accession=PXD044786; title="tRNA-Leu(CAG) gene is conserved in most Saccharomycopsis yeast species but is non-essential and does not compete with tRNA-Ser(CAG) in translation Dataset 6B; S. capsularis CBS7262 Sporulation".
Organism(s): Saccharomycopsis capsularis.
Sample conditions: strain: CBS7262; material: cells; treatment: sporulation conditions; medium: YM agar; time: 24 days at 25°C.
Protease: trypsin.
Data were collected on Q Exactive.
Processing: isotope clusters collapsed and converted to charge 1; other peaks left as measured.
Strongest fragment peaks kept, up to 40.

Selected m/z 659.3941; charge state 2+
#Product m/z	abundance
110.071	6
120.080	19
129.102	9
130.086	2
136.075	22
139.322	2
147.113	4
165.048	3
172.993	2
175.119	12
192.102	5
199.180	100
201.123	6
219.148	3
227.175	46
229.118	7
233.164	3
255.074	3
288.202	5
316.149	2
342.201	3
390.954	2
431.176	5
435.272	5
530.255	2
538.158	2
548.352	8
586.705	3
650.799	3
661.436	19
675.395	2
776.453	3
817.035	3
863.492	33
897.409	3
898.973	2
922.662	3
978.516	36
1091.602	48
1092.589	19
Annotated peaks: 175.119 [y1], 288.202 [y2], 435.272 [y3], 548.352 [y4], 661.436 [y5], 776.453 [y6], 863.492 [y7], 978.516 [y8], 1091.602 [y9], 227.175 [b2], 199.180 [a2], 201.123 [int(ID-CO)], 229.118 [int(ID)], 316.149 [int(IDS)], 342.201 [int(IID)], 431.176 [int(IDSD)], 120.080 [imm(F)]
Proposed peptide: IIIDSDILFIR (99%)
PTMs: none; Formula: C62H104N14O17; Mass error: +2.5 ppm; Intensity explained: 77%; Bond coverage: 9 of 10; From protein: Vacuolar transporter chaperone (DASC09_056910, A0AAV5QTX1); Residues the ladder does not order: none